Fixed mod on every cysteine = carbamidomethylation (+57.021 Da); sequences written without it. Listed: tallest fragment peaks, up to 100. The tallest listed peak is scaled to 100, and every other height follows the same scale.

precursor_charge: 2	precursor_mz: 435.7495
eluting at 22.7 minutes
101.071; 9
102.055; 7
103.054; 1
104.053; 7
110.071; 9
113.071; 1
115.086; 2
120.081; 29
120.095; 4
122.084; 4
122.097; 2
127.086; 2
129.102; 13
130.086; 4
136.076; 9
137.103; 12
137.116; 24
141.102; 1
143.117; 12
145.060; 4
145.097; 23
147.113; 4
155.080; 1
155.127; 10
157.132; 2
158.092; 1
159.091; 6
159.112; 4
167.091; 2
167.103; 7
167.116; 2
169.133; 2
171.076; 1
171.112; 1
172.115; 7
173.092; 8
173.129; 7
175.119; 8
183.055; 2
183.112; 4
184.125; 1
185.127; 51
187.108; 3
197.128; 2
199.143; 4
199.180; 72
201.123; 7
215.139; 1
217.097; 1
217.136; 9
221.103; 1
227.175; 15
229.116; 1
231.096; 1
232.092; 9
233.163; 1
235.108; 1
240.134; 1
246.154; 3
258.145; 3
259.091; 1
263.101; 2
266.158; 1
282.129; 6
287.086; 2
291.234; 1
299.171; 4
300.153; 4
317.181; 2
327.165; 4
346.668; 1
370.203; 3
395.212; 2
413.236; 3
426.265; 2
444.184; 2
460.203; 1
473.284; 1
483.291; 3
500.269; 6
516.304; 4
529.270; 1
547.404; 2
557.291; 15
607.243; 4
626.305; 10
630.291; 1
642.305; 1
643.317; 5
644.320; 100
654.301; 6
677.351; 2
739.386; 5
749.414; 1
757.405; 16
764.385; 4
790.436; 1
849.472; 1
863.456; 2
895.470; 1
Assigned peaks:
185.127	y1
300.153	y2
413.236	y3
500.269	y4
557.291	y5
644.320	y6
757.405	y7
227.175	b2
167.116	y1-H2O
626.305	y6-H2O
370.203	y7-H2O++
199.180	a2
145.060	SG internal
173.129	LS-CO internal
183.112	LS-H2O internal
201.123	LS internal
229.116	LD internal
232.092	SGS internal
240.134	LSG-H2O internal
258.145	LSG internal
Suggested sequence: LLSGSLDR[+10.0083]
Assignment confidence: confident
Mods: a heavy SILAC label on R8
Elemental formula: C30[13C]6H65N7[15N]4O13
Precursor error: -0.2 ppm
Intensity explained: 49%
Cleavages seen: 7 of 7
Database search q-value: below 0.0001
Protein match: U3 small nucleolar RNA-associated protein 15 homolog (UTP15, Q8TED0)
Protein positions: 263-270
Neutral mass: 869.484 Da
Stretches of unproven order: none

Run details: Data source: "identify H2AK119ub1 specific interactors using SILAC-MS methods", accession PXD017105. The biological material was derived from Homo sapiens. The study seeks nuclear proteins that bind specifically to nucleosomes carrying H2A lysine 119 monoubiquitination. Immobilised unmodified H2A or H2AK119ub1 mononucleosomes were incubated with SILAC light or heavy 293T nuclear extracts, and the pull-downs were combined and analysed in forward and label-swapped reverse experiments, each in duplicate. Sample details: strain: HEK293T; material: nuclear extract pull-down; extract: mononucleosome pull-down, in-gel digest; bait: H2AK119ub1 mononucleosome and unmodified H2A mononucleosome mixed. Peptides were generated by digestion with trypsin. The instrument was Q Exactive, and the fragmentation method was HCD.